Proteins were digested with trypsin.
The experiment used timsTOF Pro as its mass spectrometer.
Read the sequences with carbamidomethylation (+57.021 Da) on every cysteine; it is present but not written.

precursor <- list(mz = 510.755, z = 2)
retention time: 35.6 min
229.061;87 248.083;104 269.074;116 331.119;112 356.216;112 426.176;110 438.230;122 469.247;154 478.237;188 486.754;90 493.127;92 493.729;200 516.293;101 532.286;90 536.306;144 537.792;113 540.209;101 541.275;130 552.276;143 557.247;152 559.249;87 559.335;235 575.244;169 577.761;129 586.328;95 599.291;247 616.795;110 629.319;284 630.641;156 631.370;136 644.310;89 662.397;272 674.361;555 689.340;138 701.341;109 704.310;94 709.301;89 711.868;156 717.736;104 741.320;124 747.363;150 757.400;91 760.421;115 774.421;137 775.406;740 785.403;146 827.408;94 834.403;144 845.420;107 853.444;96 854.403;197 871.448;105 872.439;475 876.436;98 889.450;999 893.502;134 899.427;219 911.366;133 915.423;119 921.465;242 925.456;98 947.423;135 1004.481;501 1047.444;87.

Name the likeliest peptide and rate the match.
{"MNTDILEGK": "99%"}

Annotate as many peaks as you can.
b2-NH3 229.061; NTD internal 331.119; y5 559.335; b5 575.244; y6 674.361; y7-H2O 757.400; y7 775.406; y8 889.450

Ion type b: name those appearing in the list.
b5.

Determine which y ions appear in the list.
y5, y6, y7 and y8.

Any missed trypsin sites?
Missed sites: 0.

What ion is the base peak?
The ion at m/z 889.450 is y8, corresponding to the last 8 residues (NTDILEGK), charge 1+.